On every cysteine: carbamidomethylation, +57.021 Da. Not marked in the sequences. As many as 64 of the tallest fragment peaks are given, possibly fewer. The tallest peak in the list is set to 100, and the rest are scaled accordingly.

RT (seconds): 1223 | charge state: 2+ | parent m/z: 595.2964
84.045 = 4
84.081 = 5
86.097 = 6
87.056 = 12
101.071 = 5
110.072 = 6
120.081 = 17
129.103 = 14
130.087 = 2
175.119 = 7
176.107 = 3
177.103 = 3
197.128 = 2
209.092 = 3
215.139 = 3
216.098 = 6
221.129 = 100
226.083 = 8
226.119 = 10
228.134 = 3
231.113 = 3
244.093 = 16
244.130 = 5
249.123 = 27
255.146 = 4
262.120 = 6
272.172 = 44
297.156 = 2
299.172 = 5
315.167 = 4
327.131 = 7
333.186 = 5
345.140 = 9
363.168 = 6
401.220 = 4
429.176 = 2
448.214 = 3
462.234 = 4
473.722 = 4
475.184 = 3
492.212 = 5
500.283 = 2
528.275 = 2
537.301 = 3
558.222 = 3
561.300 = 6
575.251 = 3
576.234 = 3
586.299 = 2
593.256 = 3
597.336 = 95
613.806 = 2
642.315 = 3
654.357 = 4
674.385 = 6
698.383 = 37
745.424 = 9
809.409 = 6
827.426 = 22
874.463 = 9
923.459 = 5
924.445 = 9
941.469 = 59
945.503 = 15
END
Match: TFNETPVEPR 99%
Backbone bonds with an ion: 7 of 9 | Measured neutral mass: 1188.578 Da
Identified fragments: imm E-H2O = 84.045, imm N = 87.056, imm F = 120.081, y1+ = 175.119, int. PV = 197.128, int. NE-CO = 216.098, a2+ = 221.129, int. NE-H2O = 226.083, b2-H2O+ = 231.113, int. NE = 244.093, b2+ = 249.123, y2-NH3+ = 255.146, int. FN = 262.120, y2+ = 272.172, y5++ = 299.172, int. NET-H2O = 327.131, int. NET = 345.140, b3+ = 363.168, y8-H2O++ = 462.234, b4-NH3+ = 475.184, b4+ = 492.212, y4+ = 500.283, b5-H2O+ = 575.251, b5-NH3+ = 576.234, b5+ = 593.256, y5+ = 597.336, y6+ = 698.383, y7-H2O+ = 809.409, y7+ = 827.426, y8-H2O+ = 923.459, y8-NH3+ = 924.445, y8+ = 941.469

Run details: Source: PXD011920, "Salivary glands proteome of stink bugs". Experimental condition: material: salivary glands (mature females); extract: soluble protein, trypsin digest. Proteolytic enzyme: trypsin. The instrument used was Q Exactive Plus.